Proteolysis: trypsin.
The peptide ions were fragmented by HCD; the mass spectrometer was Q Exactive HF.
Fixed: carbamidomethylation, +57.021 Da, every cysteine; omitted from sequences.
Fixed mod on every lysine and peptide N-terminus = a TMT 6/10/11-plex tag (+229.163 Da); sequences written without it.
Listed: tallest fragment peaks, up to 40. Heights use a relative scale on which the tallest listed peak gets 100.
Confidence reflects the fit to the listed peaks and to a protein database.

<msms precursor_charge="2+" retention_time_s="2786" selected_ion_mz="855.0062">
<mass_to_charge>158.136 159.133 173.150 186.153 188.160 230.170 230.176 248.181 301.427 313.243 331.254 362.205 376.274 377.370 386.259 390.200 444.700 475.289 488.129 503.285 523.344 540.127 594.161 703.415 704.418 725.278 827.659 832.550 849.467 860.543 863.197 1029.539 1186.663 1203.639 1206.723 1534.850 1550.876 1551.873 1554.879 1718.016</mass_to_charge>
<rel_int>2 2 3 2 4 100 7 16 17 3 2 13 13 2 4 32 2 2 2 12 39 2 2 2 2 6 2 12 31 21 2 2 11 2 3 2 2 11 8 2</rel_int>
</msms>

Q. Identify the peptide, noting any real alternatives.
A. CIKPNDFK, probability 95%

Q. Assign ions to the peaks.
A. whole tag 230.170 | y2 523.344 | b1 390.200 | y5 849.467 | b3 860.543 | a1 362.205 | y1 376.274 | b2 503.285 | a3 832.550 | b6 1186.663 | y6 1206.723 | a2 475.289